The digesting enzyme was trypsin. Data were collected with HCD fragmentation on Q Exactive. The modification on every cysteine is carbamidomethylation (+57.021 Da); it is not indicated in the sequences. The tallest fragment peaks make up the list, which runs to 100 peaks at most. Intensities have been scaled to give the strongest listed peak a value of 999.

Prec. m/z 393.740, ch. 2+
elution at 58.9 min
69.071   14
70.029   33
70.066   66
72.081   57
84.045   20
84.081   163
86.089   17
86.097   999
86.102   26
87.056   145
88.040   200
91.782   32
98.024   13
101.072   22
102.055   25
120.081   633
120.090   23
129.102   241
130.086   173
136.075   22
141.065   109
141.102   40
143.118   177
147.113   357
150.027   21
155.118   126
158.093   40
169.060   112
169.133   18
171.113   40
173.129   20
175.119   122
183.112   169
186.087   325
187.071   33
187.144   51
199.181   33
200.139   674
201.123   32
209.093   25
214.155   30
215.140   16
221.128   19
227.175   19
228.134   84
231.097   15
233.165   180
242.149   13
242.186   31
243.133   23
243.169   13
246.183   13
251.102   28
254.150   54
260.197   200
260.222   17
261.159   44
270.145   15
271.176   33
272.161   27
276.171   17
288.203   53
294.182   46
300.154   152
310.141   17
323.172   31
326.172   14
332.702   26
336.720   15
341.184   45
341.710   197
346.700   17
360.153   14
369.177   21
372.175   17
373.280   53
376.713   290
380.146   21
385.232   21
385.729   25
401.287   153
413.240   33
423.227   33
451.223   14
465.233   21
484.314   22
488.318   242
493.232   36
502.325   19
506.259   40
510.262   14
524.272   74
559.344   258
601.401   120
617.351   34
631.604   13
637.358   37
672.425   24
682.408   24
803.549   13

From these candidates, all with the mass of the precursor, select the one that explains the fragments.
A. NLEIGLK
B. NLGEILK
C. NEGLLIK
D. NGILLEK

(B)
b and y ions matched: 6 for A, 8 for B, 5 for C and 4 for D.

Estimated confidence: firm, 98%
Interpreted peaks:
86.097 imm. L/I
200.139 a2
147.113 y1
559.344 y5
129.102 y1-H2O
260.197 y2
130.086 y1-NH3
84.081 imm. K-NH3
300.154 internal-LGE
87.056 a1
228.134 b2
373.280 y3
413.240 internal-LGEI
242.186 y2-H2O
102.055 imm. E
672.425 y6
484.314 y4-H2O
84.045 imm. E-H2O
502.325 y4
336.720 y6++
243.169 y2-NH3